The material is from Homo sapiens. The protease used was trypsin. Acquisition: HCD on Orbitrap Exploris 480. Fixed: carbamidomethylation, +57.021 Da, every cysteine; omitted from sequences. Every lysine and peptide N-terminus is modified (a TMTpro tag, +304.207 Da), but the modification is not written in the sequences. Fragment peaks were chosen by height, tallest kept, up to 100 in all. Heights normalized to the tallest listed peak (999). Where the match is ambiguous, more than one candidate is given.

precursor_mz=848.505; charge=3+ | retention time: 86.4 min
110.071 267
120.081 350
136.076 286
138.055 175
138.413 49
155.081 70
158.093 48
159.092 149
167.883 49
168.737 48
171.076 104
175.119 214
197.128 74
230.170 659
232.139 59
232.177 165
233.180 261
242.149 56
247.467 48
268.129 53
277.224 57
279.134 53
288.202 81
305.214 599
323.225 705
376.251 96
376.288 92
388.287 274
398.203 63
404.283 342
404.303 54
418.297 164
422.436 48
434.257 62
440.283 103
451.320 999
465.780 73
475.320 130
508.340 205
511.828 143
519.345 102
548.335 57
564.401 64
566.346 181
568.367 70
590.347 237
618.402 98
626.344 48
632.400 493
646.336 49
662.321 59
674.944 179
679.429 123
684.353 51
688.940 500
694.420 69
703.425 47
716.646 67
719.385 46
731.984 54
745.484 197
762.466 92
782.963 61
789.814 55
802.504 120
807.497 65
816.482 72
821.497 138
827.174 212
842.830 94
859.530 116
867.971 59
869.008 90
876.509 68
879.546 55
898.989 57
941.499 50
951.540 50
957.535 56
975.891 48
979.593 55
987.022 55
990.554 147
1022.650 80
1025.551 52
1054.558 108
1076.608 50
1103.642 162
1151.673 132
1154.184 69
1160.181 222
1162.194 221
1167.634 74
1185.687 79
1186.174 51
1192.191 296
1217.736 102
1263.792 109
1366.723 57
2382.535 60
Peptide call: VADKIQLINNM[Oxidation]LDK (prob. 99%)
Formula: C94[13C]21H198N22[15N]6O32S | Explained intensity: 39% | Bond coverage: 13 of 13 | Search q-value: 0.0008 | Source protein: Phosphoglycerate kinase 1 (PGK1, P00558) | Protein's organism: Homo sapiens
Fragment matches: y1 = 451.320 | y2 = 566.346 | y3 = 679.429 | y6 = 1054.558 | y7 = 1167.634 | b1 = 404.283 | b2 = 475.320 | b3 = 590.347 | b4 = 1022.650 | b4++ = 511.828 | b5++ = 568.367 | b6 = 1263.792 | b6++ = 632.400 | b7++ = 688.940 | b8++ = 745.484 | b9++ = 802.504 | b10++ = 859.530 | y2-H2O = 548.335 | y4-CH4SO = 762.466 | y5-CH4SO = 876.509 | y6-CH4SO = 990.554 | y7-CH4SO = 1103.642 | a1 = 376.288 | prec-CH4SO+++ = 827.174 | prec-NH3+++ = 842.830 | cleaved tag = 305.214